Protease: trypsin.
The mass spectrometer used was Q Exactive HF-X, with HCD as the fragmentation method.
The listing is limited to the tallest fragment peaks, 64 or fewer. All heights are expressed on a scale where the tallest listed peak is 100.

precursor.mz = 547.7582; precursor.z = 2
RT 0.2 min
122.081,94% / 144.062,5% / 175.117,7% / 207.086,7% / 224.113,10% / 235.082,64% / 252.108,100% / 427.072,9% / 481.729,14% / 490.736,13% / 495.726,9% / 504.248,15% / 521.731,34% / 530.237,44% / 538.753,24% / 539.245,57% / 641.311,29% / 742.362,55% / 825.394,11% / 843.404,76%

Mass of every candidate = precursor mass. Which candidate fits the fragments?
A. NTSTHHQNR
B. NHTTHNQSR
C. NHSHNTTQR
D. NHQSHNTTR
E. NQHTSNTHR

B fits best.

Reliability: high, 99%
Ions assigned:
b2 252.108
y7 843.404
b2-NH3 235.082
p-NH3++ 539.245
y6 742.362
y5 641.311
p-H2O++ 538.753
y4 504.248
y8-H2O++ 481.729
y8++ 490.736
y7-H2O 825.394
a2 224.113
y1 175.117